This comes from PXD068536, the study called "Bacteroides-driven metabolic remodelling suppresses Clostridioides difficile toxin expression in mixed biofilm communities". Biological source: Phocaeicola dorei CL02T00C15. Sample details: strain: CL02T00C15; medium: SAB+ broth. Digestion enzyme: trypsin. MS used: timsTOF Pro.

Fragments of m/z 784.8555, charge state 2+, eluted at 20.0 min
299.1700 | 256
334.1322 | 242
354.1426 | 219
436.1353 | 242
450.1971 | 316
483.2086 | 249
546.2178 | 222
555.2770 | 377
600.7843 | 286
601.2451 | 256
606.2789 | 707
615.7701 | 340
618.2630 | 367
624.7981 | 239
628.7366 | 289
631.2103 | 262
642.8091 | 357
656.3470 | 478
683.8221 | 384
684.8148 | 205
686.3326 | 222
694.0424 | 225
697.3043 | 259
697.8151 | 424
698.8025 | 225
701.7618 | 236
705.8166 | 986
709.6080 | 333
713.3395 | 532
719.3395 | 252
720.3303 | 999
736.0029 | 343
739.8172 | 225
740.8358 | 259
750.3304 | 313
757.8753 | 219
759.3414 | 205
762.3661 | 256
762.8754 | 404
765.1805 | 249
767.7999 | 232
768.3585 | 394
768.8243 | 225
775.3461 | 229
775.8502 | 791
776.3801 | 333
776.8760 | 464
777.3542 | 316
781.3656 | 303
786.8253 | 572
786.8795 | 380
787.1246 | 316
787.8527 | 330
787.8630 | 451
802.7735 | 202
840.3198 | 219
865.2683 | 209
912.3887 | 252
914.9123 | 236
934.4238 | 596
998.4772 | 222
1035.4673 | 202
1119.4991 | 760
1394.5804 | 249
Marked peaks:
450.1971	b4
606.2789	y5
615.7701	y11-NH3++
697.3043	y12-NH3++
705.8166	y12++
720.3303	y6
775.8502	prec-H2O++
934.4238	y8
1119.4991	y10
1394.5804	b13
Candidate sequences:
  GTYQGQDVNNTTDR [0.90]
Elemental formula: C62H97N21O27
Monoisotopic mass: 1567.6863 Da
Share of listed intensity explained: 27%
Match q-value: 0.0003
Source protein: Radical SAM protein (CE91St7_13370, A0A076INK8)
Location: 188-201
Species: Phocaeicola dorei
Precursor neutral mass: 1567.696 Da
Order not fixed by the main ion series: G1-T2, Y3-Q4, G5-Q6, D7-V8, N10-D13